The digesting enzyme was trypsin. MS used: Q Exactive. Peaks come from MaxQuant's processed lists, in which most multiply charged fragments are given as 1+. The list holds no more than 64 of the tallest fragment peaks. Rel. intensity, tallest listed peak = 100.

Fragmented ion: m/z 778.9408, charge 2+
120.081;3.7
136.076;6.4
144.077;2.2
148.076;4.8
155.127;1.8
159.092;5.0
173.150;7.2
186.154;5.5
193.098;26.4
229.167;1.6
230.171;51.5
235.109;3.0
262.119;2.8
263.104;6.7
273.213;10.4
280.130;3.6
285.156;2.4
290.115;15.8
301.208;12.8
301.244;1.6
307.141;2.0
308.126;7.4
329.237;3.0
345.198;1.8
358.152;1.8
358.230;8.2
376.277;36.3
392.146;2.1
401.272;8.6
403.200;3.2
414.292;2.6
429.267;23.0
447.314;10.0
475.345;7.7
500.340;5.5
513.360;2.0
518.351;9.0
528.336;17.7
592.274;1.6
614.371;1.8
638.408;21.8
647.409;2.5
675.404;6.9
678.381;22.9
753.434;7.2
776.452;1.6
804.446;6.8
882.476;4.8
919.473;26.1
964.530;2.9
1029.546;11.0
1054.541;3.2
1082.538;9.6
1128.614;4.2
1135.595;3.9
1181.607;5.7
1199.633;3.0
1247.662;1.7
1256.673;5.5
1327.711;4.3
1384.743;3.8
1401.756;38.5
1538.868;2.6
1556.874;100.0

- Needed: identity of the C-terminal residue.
  Lysine, symbol K.

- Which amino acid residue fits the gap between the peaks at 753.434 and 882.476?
  The difference is 129.042, which corresponds to glutamate (E), residue mass 129.043.

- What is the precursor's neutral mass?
  M = (m/z − 1.00728) × 2 = 1555.867 Da.

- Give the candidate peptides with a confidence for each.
  * (tmt)-AGAVFEDYVK(tmt) (prob. 0.99)

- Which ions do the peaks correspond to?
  [(1556.874, "precursor"), (230.171, "tag ion"), (376.277, "y1"), (919.473, "b7"), (429.267, "b3"), (638.408, "y3"), (528.336, "b4"), (301.208, "b1"), (1029.546, "y6"), (273.213, "a1"), (1082.538, "b8"), (401.272, "a3"), (358.230, "b2"), (475.345, "y2"), (753.434, "y4"), (675.404, "b5"), (804.446, "b6"), (136.076, "Y immonium"), (1181.607, "b9"), (1256.673, "y9"), (500.340, "a4"), (882.476, "y5"), (1128.614, "y7"), (120.081, "F immonium"), (1054.541, "a8"), (647.409, "a5"), (392.146, "internal-FED"), (776.452, "a6")]

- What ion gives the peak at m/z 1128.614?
  m/z: 1128.614 | Ion: y7 | Description: the last 7 residues (VFEDYVK), charge 1+

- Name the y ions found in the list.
  y1, y2, y3, y4, y5, y6, y7 and y9.